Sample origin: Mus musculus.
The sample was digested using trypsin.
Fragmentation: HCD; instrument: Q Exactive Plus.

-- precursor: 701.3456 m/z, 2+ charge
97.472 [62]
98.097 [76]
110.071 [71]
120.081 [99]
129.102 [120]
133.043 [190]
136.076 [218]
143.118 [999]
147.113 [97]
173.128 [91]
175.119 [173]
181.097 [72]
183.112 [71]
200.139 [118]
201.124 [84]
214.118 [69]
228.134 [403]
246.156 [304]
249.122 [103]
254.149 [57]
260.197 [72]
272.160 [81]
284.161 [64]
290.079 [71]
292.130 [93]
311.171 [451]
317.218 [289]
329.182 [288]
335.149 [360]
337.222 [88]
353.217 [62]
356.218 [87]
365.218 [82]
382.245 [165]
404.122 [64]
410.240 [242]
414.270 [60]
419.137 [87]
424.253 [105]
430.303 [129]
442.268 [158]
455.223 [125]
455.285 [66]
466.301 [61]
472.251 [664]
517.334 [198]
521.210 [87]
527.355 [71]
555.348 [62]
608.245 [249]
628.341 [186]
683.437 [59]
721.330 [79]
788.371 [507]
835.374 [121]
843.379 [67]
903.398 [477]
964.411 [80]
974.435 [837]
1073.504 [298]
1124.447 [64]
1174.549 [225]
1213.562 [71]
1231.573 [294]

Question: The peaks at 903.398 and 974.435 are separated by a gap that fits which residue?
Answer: Measured gap 71.037 versus residue mass 71.037: a match to alanine (A).

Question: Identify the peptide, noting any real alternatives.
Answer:
* [+57.0215]-LGTVADC[+57.0215]GVPEAR | 0.85
* something unlisted | 0.15

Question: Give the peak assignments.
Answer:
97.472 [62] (?)
98.097 [76] (?)
110.071 [71] (?)
120.081 [99] (?)
129.102 [120] (?)
133.043 [190] (immonium C(cam))
136.076 [218] (?)
143.118 [999] (a1)
147.113 [97] (?)
173.128 [91] (int TV-CO)
175.119 [173] (y1)
181.097 [72] (?)
183.112 [71] (int TV-H2O)
200.139 [118] (a2)
201.124 [84] (int TV)
214.118 [69] (?)
228.134 [403] (b2)
246.156 [304] (y2)
249.122 [103] (?)
254.149 [57] (int GVP)
260.197 [72] (?)
272.160 [81] (int TVA)
284.161 [64] (?)
290.079 [71] (?)
292.130 [93] (?)
311.171 [451] (b3-H2O)
317.218 [289] (?)
329.182 [288] (b3)
335.149 [360] (?)
337.222 [88] (?)
353.217 [62] (?)
356.218 [87] (?)
365.218 [82] (?)
382.245 [165] (?)
404.122 [64] (int ADC[+57.0215]G)
410.240 [242] (b4-H2O)
414.270 [60] (?)
419.137 [87] (?)
424.253 [105] (?)
430.303 [129] (?)
442.268 [158] (?)
455.223 [125] (y4-NH3)
455.285 [66] (?)
466.301 [61] (?)
472.251 [664] (y4)
517.334 [198] (?)
521.210 [87] (?)
527.355 [71] (?)
555.348 [62] (?)
608.245 [249] (?)
628.341 [186] (y6)
683.437 [59] (?)
721.330 [79] (?)
788.371 [507] (y7)
835.374 [121] (?)
843.379 [67] (?)
903.398 [477] (y8)
964.411 [80] (?)
974.435 [837] (y9)
1073.504 [298] (y10)
1124.447 [64] (?)
1174.549 [225] (y11)
1213.562 [71] (y12-H2O)
1231.573 [294] (y12)

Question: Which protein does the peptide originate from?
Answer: Succinate-semialdehyde dehydrogenase, mitochondrial (Aldh5a1, Q8BWF0), residues 75 to 87.

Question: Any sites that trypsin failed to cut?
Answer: Missed sites: 0.